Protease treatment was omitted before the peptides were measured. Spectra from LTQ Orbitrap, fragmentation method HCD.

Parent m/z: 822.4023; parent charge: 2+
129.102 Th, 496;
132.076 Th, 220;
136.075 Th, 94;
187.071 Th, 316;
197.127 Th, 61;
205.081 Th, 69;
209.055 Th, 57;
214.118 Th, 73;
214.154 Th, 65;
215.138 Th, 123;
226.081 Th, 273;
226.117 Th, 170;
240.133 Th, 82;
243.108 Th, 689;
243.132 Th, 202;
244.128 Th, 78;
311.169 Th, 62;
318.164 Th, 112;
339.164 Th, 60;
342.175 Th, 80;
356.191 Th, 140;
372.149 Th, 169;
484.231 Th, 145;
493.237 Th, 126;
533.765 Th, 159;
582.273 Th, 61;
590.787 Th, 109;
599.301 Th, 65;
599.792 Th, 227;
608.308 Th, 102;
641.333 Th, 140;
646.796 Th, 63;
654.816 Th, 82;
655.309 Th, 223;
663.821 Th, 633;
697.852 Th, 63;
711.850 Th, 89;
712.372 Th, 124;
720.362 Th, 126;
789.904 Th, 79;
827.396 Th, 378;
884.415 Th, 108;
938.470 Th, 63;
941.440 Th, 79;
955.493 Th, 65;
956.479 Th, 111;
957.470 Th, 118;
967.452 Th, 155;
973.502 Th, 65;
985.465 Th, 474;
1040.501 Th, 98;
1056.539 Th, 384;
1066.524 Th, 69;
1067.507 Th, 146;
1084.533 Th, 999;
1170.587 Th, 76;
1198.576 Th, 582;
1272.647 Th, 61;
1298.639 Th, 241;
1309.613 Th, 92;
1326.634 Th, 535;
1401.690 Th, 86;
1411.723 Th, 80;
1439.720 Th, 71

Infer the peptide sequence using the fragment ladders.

The neutral mass calculated from the precursor m/z 822.4023 and charge 2+ is 1642.790 Da.

y series, C-terminal end first, starting from the mass of water plus a proton (19.018):
y(n) 205.081: +186.063 = possibly W, or A + D, or E + G
y(n) 318.164: +113.083 = L/I
y(n) 1272.647: +954.483 = a gap, not read here
y(n) 1401.690: +129.043 = E
Subtract the last y ion from the whole peptide (MH+): 242.11 = possibly E + L/I, or N + Q

b series, N-terminal residue first, counted from a proton (1.007):
b2 243.108: +242.101 = possibly N + Q
b3 372.149: +129.041 = E
b5 641.333: +269.184 = possibly L/I + R
b6 712.372: +71.039 = A
b7 827.396: +115.024 = D
b8 884.415: +57.019 = G
b9 985.465: +101.050 = T
b10 1084.533: +99.068 = V
b11 1198.576: +114.043 = N
b12 1326.634: +128.058 = Q
b13 1439.720: +113.086 = L/I
From the final b ion to the whole peptide (MH+ minus water): 186.07 = possibly W, or A + D, or E + G

Partial sequence: {242.101}E{269.184}ADGTVNQL{186.063}. Leu and Ile weigh the same, so both are written L.

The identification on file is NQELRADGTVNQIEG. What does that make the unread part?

The gap of 242.101 is NQ, calculated 242.102.
The gap of 269.184 is LR, calculated 269.185.
The gap of 186.063 is EG, calculated 186.064.
Peptide mass: 1642.791 Da (calculated).

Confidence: very strong, 99%
Peak assignments: 1084.533 -> b10, 243.108 -> b2, 663.821 -> b12^2+, 1198.576 -> b11, 1326.634 -> b12, 985.465 -> b9, 1056.539 -> a10, 827.396 -> b7, 187.071 -> y2-18, 226.081 -> b2-17, 1298.639 -> a12, 599.792 -> b11^2+, 655.309 -> b12-17^2+, 243.132 -> int(EL), 372.149 -> b3, 533.765 -> b10-18^2+, 967.452 -> b9-18, 1067.507 -> b10-17, 484.231 -> b9-18^2+, 356.191 -> int(NQI), 641.333 -> b5, 493.237 -> b9^2+, 720.362 -> b13^2+, 712.372 -> b6, 215.138 -> int(EL-28), 957.470 -> a9, 318.164 -> y3, 590.787 -> b11-18^2+, 884.415 -> b8, 1309.613 -> b12-17, 711.850 -> b13-17^2+, 1401.690 -> y13, 654.816 -> b12-18^2+, 342.175 -> int(VNQ), 1411.723 -> a13, 1170.587 -> a11, 214.118 -> int(VN), 1439.720 -> b13, 205.081 -> y2, 1066.524 -> b10-18, 1272.647 -> y12